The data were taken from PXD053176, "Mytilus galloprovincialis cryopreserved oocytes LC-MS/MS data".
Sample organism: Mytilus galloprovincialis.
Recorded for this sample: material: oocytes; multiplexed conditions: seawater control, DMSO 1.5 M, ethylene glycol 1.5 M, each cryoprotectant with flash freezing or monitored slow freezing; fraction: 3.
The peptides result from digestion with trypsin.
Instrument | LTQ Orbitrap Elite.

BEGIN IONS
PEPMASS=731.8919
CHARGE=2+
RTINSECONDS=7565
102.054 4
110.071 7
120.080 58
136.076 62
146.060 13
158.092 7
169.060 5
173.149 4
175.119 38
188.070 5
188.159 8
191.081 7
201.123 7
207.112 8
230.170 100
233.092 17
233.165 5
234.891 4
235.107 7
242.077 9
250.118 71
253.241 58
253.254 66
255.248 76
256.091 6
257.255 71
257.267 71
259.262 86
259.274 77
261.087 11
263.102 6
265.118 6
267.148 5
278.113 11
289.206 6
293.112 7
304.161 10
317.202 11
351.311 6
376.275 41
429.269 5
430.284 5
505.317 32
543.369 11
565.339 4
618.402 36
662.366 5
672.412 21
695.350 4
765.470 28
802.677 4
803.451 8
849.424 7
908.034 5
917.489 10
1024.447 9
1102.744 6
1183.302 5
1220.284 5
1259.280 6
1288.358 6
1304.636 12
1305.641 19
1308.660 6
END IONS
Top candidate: (+229.16)-SLLEMNLEER (fairly confident)
Formula: C59[13C]4H108N15[15N]O21S | Mass error: -0.5 ppm | Explained intensity: 17% | Backbone bonds with an ion: 8 of 9 | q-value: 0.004 | Protein: Vitellogenin (MGAL_10B083961, A0A8B6F3S5) | Protein positions: 147-156 | Species: Mytilus galloprovincialis | Termini: one end was not made by the enzyme | Stretches of unproven order: L7-E8
Ions assigned: 102.054 is Imm-E; 158.092 is y1-NH3; 175.119 is y1; 230.170 is tag ion; 289.206 is a1; 304.161 is y2; 317.202 is b1; 430.284 is b2; 543.369 is b3; 672.412 is b4; 803.451 is b5; 917.489 is b6